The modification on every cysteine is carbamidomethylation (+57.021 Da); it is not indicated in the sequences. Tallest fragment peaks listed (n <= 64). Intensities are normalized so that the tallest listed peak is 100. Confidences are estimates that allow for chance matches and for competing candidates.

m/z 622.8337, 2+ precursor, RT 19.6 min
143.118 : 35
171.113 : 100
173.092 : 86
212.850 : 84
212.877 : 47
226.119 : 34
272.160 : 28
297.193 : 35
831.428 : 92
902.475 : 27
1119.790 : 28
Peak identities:
143.118  a2
171.113  b2
173.092  internal AT
272.160  b3
831.428  y11
902.475  y12
Sequence: VATAAGGAASGAAAAK 90%
Mods: none
Monoisotopic mass: 1243.6521 Da
Precursor error: +0.6 ppm
Explained intensity: 62%

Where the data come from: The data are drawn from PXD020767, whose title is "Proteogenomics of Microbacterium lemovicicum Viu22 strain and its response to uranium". Sample: Microbacterium sp. LEw-1055. Protein digestion was performed with trypsin. Mass spectrometer used: Q Exactive HF.